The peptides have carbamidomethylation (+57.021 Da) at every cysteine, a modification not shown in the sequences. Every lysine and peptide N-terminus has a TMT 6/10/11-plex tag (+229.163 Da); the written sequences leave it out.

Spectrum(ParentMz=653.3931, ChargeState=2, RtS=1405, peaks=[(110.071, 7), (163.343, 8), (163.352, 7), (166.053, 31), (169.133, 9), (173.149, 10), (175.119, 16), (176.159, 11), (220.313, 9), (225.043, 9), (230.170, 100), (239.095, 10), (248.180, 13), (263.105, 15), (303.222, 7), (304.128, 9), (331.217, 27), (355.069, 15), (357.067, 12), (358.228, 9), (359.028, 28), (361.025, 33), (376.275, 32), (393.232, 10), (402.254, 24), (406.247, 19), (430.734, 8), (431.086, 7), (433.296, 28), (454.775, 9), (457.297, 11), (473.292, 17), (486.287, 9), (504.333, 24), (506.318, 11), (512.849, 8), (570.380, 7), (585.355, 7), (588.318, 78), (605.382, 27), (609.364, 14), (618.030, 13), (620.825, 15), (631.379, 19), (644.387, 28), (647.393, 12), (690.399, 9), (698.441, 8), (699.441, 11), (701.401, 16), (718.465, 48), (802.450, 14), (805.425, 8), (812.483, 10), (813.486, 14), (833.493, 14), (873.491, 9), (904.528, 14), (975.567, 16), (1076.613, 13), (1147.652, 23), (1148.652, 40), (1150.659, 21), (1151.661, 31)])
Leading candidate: TAADLTAGK
Confidence in the match: 0.99
Next best: none in contention
Elemental formula: C51[13C]8H102N12[15N]2O18
Share of listed intensity explained: 45%
Cleavages seen: 8 of 8
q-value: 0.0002
Assigned peaks: whole tag at 230.170, b4 at 588.318, y5 at 718.465, y1 at 376.275, precursor-H2O^2+ at 644.387, y2 at 433.296, b1 at 331.217, y4 at 605.382, y3 at 504.333, b2 at 402.254, b3 at 473.292, b5 at 701.401, y8 at 975.567, b6 at 802.450, y7 at 904.528, y6 at 833.493, b7 at 873.491, a1 at 303.222

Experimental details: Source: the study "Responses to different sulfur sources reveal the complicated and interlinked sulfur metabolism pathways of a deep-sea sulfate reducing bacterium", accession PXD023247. The sample derives from Oceanidesulfovibrio marinus. The digestion used trypsin. Data were collected with HCD fragmentation on Q Exactive Plus.